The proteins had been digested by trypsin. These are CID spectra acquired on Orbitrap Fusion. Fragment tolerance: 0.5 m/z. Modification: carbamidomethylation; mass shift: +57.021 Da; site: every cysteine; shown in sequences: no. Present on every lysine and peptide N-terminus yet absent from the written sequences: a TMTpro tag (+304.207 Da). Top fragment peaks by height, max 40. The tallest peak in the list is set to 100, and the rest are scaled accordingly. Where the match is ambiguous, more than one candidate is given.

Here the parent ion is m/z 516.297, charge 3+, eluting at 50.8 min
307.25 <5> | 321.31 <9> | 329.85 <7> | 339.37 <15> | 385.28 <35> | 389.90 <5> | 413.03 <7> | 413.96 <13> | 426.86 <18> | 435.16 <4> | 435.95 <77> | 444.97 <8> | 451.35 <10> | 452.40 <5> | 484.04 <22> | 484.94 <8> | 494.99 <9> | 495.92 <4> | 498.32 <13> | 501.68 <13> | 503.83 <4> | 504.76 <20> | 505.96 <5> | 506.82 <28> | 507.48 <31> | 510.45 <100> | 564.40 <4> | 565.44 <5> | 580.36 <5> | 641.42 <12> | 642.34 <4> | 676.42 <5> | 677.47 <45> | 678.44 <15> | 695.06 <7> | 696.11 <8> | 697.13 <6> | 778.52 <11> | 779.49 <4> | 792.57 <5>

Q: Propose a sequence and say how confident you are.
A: QAHQTPEK (98%)

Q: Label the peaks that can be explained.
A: 321.31 b(3)++, 339.37 y(3)++, 385.28 b(4)++, 389.90 y(4)++, 426.86 b(5)-H2O++, 435.95 b(5)++, 444.97 y(5)-H2O++, 451.35 y(1), 510.45 prec-H2O+++, 580.36 y(2), 641.42 b(3), 642.34 b(3) iso1, 677.47 y(3), 678.44 y(3) iso1, 778.52 y(4), 779.49 y(4) iso1